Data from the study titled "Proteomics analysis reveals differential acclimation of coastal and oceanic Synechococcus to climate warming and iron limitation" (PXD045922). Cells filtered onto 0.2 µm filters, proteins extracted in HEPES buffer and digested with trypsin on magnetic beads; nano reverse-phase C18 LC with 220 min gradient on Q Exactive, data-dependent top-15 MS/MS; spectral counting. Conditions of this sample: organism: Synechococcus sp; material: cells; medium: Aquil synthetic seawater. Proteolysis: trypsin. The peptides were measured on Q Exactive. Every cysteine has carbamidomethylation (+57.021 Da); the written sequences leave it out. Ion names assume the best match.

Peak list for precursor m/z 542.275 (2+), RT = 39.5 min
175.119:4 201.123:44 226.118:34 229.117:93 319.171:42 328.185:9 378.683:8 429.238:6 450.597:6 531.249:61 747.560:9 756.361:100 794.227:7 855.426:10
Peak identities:
mz,ion
175.119,y1
319.171,y3
531.249,y5
756.361,y7
378.683,y7^2+
855.426,y8
229.117,b2
328.185,b3
201.123,a2
226.118,int(PQ)
Sequence: VEVPQPDGSR, 99%
Formula: C45H74N14O17
Explained intensity: 93%
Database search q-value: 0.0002
Measured neutral mass: 1082.535 Da